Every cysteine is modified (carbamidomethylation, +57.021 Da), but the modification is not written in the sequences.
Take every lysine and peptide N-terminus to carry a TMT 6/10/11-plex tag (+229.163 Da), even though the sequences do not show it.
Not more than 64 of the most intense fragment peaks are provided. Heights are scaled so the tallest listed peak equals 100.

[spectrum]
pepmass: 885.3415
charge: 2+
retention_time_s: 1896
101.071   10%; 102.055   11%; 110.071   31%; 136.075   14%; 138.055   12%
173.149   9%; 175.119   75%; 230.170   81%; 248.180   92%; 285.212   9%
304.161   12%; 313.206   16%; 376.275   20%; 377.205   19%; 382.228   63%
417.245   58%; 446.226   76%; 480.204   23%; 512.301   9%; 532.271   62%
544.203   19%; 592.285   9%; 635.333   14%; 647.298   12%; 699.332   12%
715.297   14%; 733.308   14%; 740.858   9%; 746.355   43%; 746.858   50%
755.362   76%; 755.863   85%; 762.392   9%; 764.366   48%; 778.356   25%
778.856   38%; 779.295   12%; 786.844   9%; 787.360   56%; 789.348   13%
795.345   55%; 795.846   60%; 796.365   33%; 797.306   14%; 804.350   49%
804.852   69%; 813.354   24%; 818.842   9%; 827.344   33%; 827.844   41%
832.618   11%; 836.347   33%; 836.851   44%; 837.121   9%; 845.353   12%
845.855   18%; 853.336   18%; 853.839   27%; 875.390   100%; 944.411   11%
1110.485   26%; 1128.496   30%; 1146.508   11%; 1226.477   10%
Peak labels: y1 +R = 175.119, y2 +E = 304.161, y3 +I = 417.245, y4 +D = 532.271, y5 +D = 647.298, y7 +PM = 875.390, y10 +PSS[Phospho] = 1226.477, b1 +M[Oxidation] = 377.205, b2 +S[Phospho] = 544.203, y8-H3PO4 = 944.411, y10-H3PO4 = 1128.496, b2-H3PO4 = 446.226, b2-CH4SO = 480.204, b5-H3PO4 = 797.306, prec-H3PO4²⁺ = 836.347, prec-CH4SO²⁺ = 853.336, immonium E = 102.055, whole tag = 230.170, prec-H3PO4²⁺ isotope = 836.851, prec-CH4SO²⁺ isotope = 853.839
Candidate: M[Oxidation]S[Phospho]PSS[Phospho]PMDDIER
Match probability: 95%
Monoisotopic mass: 1768.6653 Da
Precursor error: +1.8 ppm
Explained intensity: 36%
Bonds covered: 8 of 11
Protein: ELL-associated factor 2 (eaf2, Q6IQU8)
Residues: 155-166
Organism: Danio rerio
Neutral mass: 1768.668 Da
Order not shown by the fragments: P3-S5, P6-M7

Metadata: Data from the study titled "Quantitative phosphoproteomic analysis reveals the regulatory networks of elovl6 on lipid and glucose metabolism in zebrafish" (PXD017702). Sample source (organism): Danio rerio. Sample details: material: liver; extract: IMAC phosphopeptide enrichment; tmt mix: wild type and elovl6 knockout livers. Protease used: trypsin. Peptides were fragmented with HCD and the spectra were recorded on Q Exactive Plus.